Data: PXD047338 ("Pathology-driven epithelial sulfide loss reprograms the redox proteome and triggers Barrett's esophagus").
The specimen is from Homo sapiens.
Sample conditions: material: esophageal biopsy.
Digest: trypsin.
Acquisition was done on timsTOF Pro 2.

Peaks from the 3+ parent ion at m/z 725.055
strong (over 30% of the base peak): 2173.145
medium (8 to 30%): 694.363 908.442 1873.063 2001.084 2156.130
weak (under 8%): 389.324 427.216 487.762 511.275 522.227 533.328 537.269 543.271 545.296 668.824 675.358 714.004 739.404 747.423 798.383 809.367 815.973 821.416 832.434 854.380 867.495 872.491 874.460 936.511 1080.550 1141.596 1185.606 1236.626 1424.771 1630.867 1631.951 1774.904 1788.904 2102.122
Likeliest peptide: ATEGAIHAVEEVVKEVVGHAK
P(correct): 0.90
Also possible: -
Modifications: none | Explained intensity: 62% | Taxon: Homo sapiens | Observed mass: 2172.143 Da | Stretches of unproven order: G4-A5, A8-E11, E15-K21
Fragment matches:
- y10^2, 533.328
- b6, 543.271
- y7, 739.404
- y14^2, 747.423
- b9-H2O, 832.434
- y8, 867.495
- y16^2, 872.491
- y18^2, 936.511
- y15, 1630.867
- y19, 2001.084
- y20, 2102.122
- precursor, 2173.145